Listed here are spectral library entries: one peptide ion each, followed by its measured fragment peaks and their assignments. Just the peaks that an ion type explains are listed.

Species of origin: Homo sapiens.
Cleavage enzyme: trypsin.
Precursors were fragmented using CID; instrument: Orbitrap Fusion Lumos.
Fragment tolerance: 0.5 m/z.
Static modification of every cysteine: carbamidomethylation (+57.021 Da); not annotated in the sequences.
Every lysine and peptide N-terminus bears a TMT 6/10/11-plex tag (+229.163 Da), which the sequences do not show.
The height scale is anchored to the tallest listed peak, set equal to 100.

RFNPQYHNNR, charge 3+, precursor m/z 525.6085
175.20 <4>[y1]  324.35 <12>[b3++]  352.27 <5>[y5++]
386.28 <4>[b1]  403.33 <4>[y3]  436.73 <19>[b5++]
464.82 <11>[y7++]  467.69 <9>[b9+++]  518.39 <10>[b6++]
520.00 <100>[p-H2O+++]  540.33 <11>[y4]  586.93 <9>[b7++]
630.39 <9>[b3-NH3]  643.99 <9>[b8++]  647.52 <4>[b3]
700.88 <17>[b9++]  703.44 <15>[y5]  928.41 <7>[y7]
Chance of being right: 0.99

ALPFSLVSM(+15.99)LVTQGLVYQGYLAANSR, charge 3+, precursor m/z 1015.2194
376.25 <15>[y3]  447.27 <20>[y4]  518.29 <22>[y5]
596.57 <12>[b9++]  631.40 <37>[y6]  702.50 <26>[b11++]
753.17 <16>[b12++]  794.53 <20>[y7]  845.32 <100>[b14++]
851.50 <70>[y8]  852.53 <20>[y8 isotope]  858.60 <12>[b6]
902.15 <97>[b15++]  951.76 <91>[b16++]  957.56 <23>[b7]
958.63 <17>[b7 isotope]  979.56 <41>[y9]  980.50 <15>[y9 isotope]
1125.91 <55>[b19++]  1142.58 <82>[y10]  1143.59 <56>[y10 isotope]
1191.77 <13>[b9]  1207.42 <39>[b20++]  1241.59 <29>[y11]
1263.93 <36>[b21++]  1299.48 <58>[b22++]  1334.87 <33>[b23++]
1403.78 <44>[b11]  1404.87 <28>[b11 isotope]  1411.72 <20>[y13]
1412.72 <14>[y13 isotope]  1632.95 <14>[b13]
Chance of being right: 0.99